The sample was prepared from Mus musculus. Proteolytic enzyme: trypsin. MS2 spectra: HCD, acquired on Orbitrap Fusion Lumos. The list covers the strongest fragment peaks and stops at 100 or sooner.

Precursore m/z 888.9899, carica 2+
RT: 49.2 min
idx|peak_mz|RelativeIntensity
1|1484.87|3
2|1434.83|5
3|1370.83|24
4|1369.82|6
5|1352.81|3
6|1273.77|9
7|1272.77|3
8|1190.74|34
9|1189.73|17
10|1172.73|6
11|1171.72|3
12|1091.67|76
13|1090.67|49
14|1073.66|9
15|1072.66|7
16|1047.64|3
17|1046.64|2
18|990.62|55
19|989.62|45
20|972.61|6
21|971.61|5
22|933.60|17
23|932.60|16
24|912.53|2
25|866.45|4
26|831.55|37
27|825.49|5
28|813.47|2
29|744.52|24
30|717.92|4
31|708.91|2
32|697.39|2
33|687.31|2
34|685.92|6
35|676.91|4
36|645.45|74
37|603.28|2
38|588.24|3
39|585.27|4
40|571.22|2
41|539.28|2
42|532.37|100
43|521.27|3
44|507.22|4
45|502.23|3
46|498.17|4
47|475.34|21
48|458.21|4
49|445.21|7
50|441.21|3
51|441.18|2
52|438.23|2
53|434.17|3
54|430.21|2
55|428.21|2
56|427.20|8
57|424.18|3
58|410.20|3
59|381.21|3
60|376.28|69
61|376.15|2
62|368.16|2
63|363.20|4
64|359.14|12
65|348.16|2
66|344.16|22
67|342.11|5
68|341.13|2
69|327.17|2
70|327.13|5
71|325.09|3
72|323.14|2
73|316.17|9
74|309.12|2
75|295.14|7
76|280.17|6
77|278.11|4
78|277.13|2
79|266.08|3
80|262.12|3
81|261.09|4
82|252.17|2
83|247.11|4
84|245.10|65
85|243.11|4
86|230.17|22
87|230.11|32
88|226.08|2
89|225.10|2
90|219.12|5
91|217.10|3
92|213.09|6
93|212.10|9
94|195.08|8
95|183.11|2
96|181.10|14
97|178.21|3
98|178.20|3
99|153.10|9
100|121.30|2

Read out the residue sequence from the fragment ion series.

The precursor at m/z 888.9899 with charge 2+ has a neutral mass of 1775.965 Da.

The y ions, taken from the C-terminus, build up from water plus a proton (19.018):
y1 376.28: +357.26 = K(+229.16)
y2 475.34: +99.06 = V
y3 532.37: +57.03 = G
y4 645.45: +113.08 = L/I
y5 744.52: +99.07 = V
y6 831.55: +87.03 = S
y7 932.60: +101.05 = T
y8 989.62: +57.02 = G
y9 1090.67: +101.05 = T
y10 1189.73: +99.06 = V
MH+ minus the last y ion: 587.24 = residues left unassigned

b ions in order from the N-terminus, measured from a proton (1.007):
b2 230.11: +229.10 = a gap that could be Q + T
b4 441.21: +211.10 = a gap that could be N + P
b5 588.24: +147.03 = M(+15.99)
b6 687.31: +99.07 = V

Combined: {229.10}{211.10}M[Oxidation]VTGTSVLGVK[TMT6plex]. These steps give only the mass of each gap. L stands for leucine or isoleucine, which have the same mass.

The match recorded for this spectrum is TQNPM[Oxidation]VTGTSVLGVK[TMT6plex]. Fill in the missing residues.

The gap of 229.10 is TQ, calculated 229.106.
The gap of 211.10 is NP, calculated 211.096.
Whole peptide: calculated 1775.965 Da, measured 1775.965.

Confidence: 99%
Ion assignments:
b2-H2O 212.10
b2-NH3 213.09
internal PM[Oxidation]-CO 217.10
internal M[Oxidation]V-CO 219.12
b2 230.11
cleaved tag 230.17
internal QN 243.11
internal PM[Oxidation] 245.10
internal M[Oxidation]V 247.11
b3-NH3 327.13
internal PM[Oxidation]V 344.16
internal M[Oxidation]VT 348.16
internal NPM[Oxidation] 359.14
y1 376.28
b4-NH3 424.18
b4 441.21
internal PM[Oxidation]VT 445.21
internal NPM[Oxidation]V 458.21
y2 475.34
internal PM[Oxidation]VTG 502.23
y3 532.37
b5-NH3 571.22
b5 588.24
internal PM[Oxidation]VTGT 603.28
y4 645.45
b6 687.31
y5 744.52
y6 831.55
y7 932.60
y7 isotope 933.60
y8-H2O 971.61
y8 989.62
y8 isotope 990.62
y9-H2O 1072.66
y9 1090.67
y10-H2O 1171.72
y10 1189.73
y11-CH4SO 1272.77
y12-CH4SO 1369.82